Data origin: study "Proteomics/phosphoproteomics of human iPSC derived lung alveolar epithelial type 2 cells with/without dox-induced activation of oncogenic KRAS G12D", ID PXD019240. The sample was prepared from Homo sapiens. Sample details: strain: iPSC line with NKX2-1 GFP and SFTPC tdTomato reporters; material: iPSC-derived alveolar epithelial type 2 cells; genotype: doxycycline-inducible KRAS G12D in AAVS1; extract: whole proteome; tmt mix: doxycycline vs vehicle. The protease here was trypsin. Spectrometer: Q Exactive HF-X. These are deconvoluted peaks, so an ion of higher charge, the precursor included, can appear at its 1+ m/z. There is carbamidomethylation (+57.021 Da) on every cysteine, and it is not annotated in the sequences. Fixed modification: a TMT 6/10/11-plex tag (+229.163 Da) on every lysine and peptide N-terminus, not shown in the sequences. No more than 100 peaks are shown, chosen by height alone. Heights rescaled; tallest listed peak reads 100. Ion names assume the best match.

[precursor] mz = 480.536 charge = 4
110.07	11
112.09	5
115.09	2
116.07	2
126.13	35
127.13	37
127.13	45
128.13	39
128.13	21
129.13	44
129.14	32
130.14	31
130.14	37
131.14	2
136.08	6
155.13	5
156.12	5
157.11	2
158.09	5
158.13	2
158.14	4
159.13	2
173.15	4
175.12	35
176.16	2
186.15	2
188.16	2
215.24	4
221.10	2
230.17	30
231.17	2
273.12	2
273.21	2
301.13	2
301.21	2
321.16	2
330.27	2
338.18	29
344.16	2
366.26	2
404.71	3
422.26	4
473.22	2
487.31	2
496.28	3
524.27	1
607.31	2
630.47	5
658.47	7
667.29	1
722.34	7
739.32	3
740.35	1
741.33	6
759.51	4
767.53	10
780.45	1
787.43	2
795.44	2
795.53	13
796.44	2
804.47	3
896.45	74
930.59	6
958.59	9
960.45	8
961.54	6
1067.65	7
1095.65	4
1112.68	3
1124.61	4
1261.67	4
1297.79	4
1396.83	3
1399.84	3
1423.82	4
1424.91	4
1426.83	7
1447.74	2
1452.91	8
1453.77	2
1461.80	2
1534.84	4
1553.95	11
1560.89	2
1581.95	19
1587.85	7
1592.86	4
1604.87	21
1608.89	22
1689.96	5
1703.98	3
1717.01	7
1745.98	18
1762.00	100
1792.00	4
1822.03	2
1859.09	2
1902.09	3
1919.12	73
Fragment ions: 110.07: immonium H, 112.09: immonium R-NH3, 126.13: reporter ion, 127.13: reporter ion, 127.13: reporter ion, 128.13: reporter ion, 128.13: reporter ion, 129.13: reporter ion, 129.14: reporter ion, 130.14: reporter ion, 130.14: reporter ion, 131.14: reporter ion, 136.08: immonium Y, 157.11: y1-H2O, 158.09: y1-NH3, 175.12: y1, 230.17: tag ion, 231.17: tag ion iso1, 273.21: a1, 301.21: b1, 321.16: y2-NH3, 338.18: y2, 630.47: a2, 658.47: b2, 767.53: a3, 787.43: internal YHKE, 795.53: b3, 930.59: a4, 958.59: b4, 961.54: y5, 1067.65: a5, 1095.65: b5, 1124.61: y6, 1261.67: y7, 1424.91: a6, 1452.91: b6, 1553.95: a7, 1581.95: b7, 1919.12: p
Best candidate: AKHYHKEYR, very strong, 99%
Theoretical neutral mass: 1918.1146 Da
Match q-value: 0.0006
Protein's organism: Homo sapiens
Neutral mass: 1918.115 Da
Residues whose order the peaks leave open: none